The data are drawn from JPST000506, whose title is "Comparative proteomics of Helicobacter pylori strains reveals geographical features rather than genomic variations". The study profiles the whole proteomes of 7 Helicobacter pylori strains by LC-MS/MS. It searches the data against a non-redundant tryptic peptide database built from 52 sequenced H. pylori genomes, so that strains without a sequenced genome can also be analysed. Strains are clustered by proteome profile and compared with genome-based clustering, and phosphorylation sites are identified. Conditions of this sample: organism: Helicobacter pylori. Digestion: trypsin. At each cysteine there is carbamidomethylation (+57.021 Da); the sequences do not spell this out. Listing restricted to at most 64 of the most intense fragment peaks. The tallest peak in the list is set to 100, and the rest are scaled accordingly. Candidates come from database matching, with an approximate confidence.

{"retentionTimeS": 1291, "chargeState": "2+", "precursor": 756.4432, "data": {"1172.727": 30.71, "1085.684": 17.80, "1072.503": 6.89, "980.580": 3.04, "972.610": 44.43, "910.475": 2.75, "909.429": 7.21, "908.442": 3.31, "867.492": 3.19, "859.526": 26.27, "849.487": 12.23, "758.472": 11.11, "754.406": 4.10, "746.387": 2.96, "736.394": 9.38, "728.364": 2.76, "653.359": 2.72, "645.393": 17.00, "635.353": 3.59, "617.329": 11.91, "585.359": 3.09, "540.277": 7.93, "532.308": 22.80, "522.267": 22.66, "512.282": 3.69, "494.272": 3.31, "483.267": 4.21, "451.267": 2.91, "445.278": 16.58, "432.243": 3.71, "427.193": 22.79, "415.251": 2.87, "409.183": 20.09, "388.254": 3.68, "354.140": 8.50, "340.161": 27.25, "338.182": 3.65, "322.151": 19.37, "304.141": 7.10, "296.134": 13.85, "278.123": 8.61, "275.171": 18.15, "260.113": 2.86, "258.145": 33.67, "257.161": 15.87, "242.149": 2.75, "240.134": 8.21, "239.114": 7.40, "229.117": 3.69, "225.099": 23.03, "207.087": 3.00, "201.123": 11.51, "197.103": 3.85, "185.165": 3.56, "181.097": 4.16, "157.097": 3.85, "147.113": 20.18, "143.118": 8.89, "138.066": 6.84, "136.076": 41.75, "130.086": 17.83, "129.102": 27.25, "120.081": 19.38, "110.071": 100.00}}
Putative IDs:
1. TTHSILTLLSGIQK, very strong, 99%
Modified residues: none
Elemental formula: C67H118N18O21
Error: -0.0 ppm
Backbone bonds with an ion: 11 of 13
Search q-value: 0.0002
Source protein: Methionine import ATP-binding protein MetN (metN, O26096)
Protein's organism: Helicobacter pylori
Measured neutral mass: 1510.872 Da
Residues whose order the peaks leave open: T1-H3
What each peak is: 110.07 = immonium H, 129.10 = y1-18, 130.09 = y1-17, 147.11 = y1, 197.10 = internal HS-28, 201.12 = internal SI, 207.09 = internal HS-18, 225.10 = internal HS, 239.11 = internal TH, 242.15 = internal IQ, 257.16 = y2-18, 258.15 = y2-17, 275.17 = y2, 322.15 = b3-18, 338.18 = internal HSI, 340.16 = b3, 388.25 = y3, 409.18 = b4-18, 415.25 = internal SILT, 427.19 = b4, 445.28 = y4, 451.27 = internal HSIL, 512.28 = a5, 522.27 = b5-18, 532.31 = y5, 540.28 = b5, 635.35 = b6-18, 645.39 = y6, 653.36 = b6, 736.39 = b7-18, 754.41 = b7, 758.47 = y7, 849.49 = b8-18, 859.53 = y8, 867.49 = b8, 972.61 = y9, 980.58 = b9, 1085.68 = y10, 1172.73 = y11